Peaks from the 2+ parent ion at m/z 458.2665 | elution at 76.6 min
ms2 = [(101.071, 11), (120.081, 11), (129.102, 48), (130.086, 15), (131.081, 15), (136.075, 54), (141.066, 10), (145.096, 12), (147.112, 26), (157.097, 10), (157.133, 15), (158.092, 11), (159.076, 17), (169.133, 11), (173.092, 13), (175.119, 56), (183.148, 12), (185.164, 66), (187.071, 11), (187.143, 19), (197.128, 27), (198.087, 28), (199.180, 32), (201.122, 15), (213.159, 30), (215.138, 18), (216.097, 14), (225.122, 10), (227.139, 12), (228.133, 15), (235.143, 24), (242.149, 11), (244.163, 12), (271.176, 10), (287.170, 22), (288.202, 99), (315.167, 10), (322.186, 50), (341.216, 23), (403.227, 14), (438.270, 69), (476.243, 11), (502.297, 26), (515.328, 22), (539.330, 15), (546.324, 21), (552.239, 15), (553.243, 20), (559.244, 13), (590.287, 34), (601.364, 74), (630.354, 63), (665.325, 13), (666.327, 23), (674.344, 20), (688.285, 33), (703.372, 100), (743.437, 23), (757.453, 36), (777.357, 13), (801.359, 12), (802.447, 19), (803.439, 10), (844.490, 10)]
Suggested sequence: ASGVVVDIR
Conf.: 0.99
Other possibilities: none
Modifications: none | Precursor mass error: -0.1 ppm | Intensity explained: 28% | Bonds covered: 8 of 8 | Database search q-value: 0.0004 | Source protein: Transcriptional regulator, ArsR family (VC_1068, Q9KT37) | Observed mass: 914.518 Da | Order not shown by the fragments: none
Fragment matches: y(2) = 288.202 | y(5) = 601.364 | y(1) = 175.119 | y(7) = 757.453 | b(3)-18 = 198.087 | y(4) = 502.297 | a(4) = 287.170 | b(2) = 159.076 | a(2) = 131.081 | y(3) = 403.227 | b(3) = 216.097 | y(1)-17 = 158.092 | b(2)-18 = 141.066 | b(4) = 315.167 | y(2)-17 = 271.176 | y(8) = 844.490

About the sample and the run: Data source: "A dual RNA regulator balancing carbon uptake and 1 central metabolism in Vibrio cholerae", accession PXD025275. Sample source (organism): Vibrio cholerae O1 biovar El Tor str. N16961. Conditions of this sample: material: cell lysate immunoprecipitate; genotype: wild type with SPA-tagged vcdP over-expression plasmid; treatment: anti-FLAG pull-down; medium: LB; time: mid-log phase. Enzyme used for proteolysis: trypsin. Measured on Q Exactive Plus (HCD).